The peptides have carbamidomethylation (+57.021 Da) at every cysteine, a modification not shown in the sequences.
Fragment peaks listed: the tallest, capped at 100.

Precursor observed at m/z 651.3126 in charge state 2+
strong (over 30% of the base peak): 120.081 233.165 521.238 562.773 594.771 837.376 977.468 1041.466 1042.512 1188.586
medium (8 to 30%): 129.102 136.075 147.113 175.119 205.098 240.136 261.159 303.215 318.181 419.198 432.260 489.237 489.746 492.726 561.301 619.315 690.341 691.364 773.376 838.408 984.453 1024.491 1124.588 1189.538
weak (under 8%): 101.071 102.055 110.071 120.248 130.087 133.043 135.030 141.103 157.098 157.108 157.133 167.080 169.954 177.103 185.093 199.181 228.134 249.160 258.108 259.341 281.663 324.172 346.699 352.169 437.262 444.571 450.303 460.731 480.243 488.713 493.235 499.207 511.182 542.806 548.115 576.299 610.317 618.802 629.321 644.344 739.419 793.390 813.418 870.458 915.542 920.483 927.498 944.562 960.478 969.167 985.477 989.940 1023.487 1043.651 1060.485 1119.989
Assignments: 1041.47 -> y8+ | 233.17 -> a2+ | 594.77 -> y9++ | 120.08 -> F immonium | 977.47 -> y8-CH4SO+ | 521.24 -> y8++ | 837.38 -> y6+ | 562.77 -> y9-CH4SO++ | 261.16 -> b2+ | 489.24 -> y8-CH4SO++ | 318.18 -> b3+ | 690.34 -> y5+ | 129.10 -> y1-H2O+ | 492.73 -> y7++ | 619.32 -> precursor-CH4SO++ | 984.45 -> y7+ | 773.38 -> y6-CH4SO+ | 432.26 -> y3+ | 561.30 -> y4+ | 419.20 -> y6++ | 147.11 -> y1+ | 303.22 -> y2+ | 205.10 -> int. FG | 130.09 -> y1-NH3+ | 352.17 -> int. FGF | 177.10 -> int. FG-CO | 102.06 -> E immonium | 460.73 -> y7-CH4SO++
Top candidate: IFGFM[+15.9949]EEERK
How sure: very high
Mods: oxidation on M5
Share of listed intensity explained: 69%
Bonds covered: 9 of 9
Source protein: Macrophage mannose receptor 1 (MRC1, P22897)
Position in protein: 959-968
Organism: Homo sapiens
Observed mass: 1300.611 Da
Residues the ladder does not order: none

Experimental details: The sample was taken from Homo sapiens. enzyme=trypsin. Note that fragmentation was by HCD.